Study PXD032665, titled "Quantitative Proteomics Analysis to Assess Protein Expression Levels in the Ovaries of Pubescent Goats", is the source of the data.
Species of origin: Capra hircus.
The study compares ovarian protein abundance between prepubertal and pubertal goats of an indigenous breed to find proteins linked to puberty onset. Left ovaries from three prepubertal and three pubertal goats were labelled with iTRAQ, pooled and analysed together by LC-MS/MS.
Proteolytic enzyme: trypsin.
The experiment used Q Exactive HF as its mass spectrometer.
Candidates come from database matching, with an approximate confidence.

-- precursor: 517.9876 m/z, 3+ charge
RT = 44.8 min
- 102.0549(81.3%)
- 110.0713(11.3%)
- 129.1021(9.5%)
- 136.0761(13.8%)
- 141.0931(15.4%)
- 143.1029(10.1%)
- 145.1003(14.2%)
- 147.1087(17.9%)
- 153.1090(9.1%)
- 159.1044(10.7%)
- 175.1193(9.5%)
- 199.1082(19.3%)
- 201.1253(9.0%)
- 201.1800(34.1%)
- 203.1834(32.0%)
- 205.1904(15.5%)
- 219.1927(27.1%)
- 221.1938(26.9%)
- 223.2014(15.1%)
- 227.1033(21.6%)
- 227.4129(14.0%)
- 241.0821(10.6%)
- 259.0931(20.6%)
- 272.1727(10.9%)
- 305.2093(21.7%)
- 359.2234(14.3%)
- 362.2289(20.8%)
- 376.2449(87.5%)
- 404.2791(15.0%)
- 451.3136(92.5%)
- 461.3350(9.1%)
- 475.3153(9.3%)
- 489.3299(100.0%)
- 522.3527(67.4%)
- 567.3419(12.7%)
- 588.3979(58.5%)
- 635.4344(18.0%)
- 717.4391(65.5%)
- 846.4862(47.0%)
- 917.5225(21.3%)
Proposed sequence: [+304.2054]-ALVEEALAK[+304.2054] (prob. 99%)
PTMs: an iTRAQ 8-plex tag on the N-terminus and an iTRAQ 8-plex tag on K9 | Calculated monoisotopic mass: 1550.9493 Da | Precursor mass error: -5.4 ppm | Matched intensity: 60% | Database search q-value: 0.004 | Observed mass: 1550.941 Da | Order not fixed by the main ion series: none
Explained peaks: 451.3136 -> y1 | 522.3527 -> y2 | 635.4344 -> y3 | 376.2449 -> b1 | 489.3299 -> b2 | 588.3979 -> b3 | 717.4391 -> b4 | 846.4862 -> b5 | 917.5225 -> b6 | 461.3350 -> a2 | 102.0549 -> imm E | 305.2093 -> intact tag